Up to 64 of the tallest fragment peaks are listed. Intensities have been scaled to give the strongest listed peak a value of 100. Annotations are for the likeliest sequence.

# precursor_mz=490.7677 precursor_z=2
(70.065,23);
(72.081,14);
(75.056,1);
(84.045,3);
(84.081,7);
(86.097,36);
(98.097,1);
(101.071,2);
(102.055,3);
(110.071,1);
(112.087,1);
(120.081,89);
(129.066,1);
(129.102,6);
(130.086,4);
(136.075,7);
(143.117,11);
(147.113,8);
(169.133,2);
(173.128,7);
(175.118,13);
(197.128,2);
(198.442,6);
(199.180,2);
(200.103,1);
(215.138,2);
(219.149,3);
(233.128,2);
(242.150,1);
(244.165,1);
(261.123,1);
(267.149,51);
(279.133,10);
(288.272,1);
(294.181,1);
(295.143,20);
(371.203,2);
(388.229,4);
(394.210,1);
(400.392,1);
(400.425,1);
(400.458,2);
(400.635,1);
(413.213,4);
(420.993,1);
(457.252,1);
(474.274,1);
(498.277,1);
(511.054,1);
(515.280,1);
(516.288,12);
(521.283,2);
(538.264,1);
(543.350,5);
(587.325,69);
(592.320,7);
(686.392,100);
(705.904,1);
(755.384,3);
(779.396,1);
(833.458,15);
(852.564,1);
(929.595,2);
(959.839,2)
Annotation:
  175.118 y1
  388.229 y3
  516.288 y4
  587.325 y5
  686.392 y6
  833.458 y7
  295.143 b2
  394.210 b3
  371.203 y3-NH3
  498.277 y4-H2O
  267.149 a2
  200.103 internal AQ
  413.213 internal VAQN
  72.081 immonium V
  84.045 immonium Q-NH3
  101.071 immonium Q
  112.087 immonium R-NH3
  120.081 immonium F
Top candidate: FFVAQNVR (confident)
PTMs: none
Calculated mass: 979.5240 Da
Precursor mass error: -3.2 ppm
Backbone bonds with an ion: 6 of 7

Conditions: The material is from Schistosoma mansoni. Sample conditions: material: esophageal fragment of adult worm; time: adult, 45 days after mouse infection. The protease used was trypsin. Instrument of acquisition: Q Exactive HF.